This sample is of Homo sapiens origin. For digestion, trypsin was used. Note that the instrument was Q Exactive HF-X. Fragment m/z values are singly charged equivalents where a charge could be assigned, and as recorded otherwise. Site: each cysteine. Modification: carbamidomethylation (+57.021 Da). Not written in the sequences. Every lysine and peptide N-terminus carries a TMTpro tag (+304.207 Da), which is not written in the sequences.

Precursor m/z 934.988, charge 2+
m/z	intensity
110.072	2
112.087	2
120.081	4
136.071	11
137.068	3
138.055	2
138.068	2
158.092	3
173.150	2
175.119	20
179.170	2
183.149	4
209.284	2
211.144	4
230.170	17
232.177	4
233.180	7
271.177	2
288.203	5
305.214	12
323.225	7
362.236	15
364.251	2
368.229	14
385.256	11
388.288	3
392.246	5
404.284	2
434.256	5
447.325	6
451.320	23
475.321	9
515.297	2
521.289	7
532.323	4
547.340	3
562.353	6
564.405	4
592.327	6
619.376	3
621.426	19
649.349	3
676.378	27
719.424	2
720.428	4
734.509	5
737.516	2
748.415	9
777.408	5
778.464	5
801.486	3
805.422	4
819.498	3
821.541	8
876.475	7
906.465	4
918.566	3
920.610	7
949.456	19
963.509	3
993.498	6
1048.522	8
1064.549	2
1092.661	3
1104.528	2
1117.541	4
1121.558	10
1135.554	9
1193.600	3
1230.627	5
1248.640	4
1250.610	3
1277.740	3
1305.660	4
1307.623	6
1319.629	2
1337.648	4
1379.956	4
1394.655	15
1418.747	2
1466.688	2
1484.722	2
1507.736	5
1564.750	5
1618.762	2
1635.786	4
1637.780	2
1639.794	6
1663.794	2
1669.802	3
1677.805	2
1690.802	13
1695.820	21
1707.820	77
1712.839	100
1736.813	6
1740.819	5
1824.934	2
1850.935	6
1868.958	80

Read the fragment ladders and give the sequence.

Precursor neutral mass is 1867.961 Da (m/z 934.988, charge state 2+).

y series read C-terminus first; origin at water plus a proton (19.018):
y1 175.119: +156.101 = R
y2 288.203: +113.084 = L/I
y3 385.256: +97.053 = P
y4 532.323: +147.067 = F
y6 676.378: +144.055 = a mass that would fit G + S
y7 805.422: +129.044 = E
y8 906.465: +101.043 = T
y9 993.498: +87.033 = S
y10 1121.558: +128.060 = Q
y? 1307.623: +186.065 = a mass that would fit W, or A + D, or E + G
y? 1394.655: +87.032 = S
y? 1507.736: +113.081 = L/I
MH+ - last y ion: 361.23 = G with the terminal +304.21

b ladder from the N-terminus, baseline proton = 1.007:
b1 362.236: +361.229 = G with the terminal +304.21
b2 475.321: +113.085 = L/I
b3 562.353: +87.032 = S
b4 619.376: +57.023 = G
b5 748.415: +129.039 = E
b6 876.475: +128.060 = Q
b7 963.509: +87.034 = S
b8 1064.549: +101.040 = T
b9 1193.600: +129.051 = E
b10 1250.610: +57.010 = G
b11 1337.648: +87.038 = S
b12 1484.722: +147.074 = F
How far from the last b ion to MH+ minus water? 366.24 = a gap, left open

The assignment is GISGEQSTEGSFPLR, and calculation gives its mass as 1867.960 Da. The mass differences alone cannot distinguish L from I.

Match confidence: secure, 99%
Ions assigned:
- 175.119: y1
- 288.203: y2
- 385.256: y3
- 532.323: y4
- 676.378: y6
- 805.422: y7
- 906.465: y8
- 993.498: y9
- 1121.558: y10
- 1307.623: y12
- 1394.655: y13
- 1507.736: y14
- 362.236: b1
- 475.321: b2
- 562.353: b3
- 619.376: b4
- 748.415: b5
- 876.475: b6
- 963.509: b7
- 1064.549: b8
- 1193.600: b9
- 1250.610: b10
- 1337.648: b11
- 1484.722: b12
- 158.092: y1-NH3
- 271.177: y2-NH3
- 368.229: y3-NH3
- 515.297: y4-NH3
- 1104.528: y10-NH3
- 1319.629: b11-H2O
- 1564.750: b13-NH3
- 447.325: a2
- 1868.958: parent
- 112.087: imm(R-NH3)
- 120.081: imm(F)
- 305.214: intact tag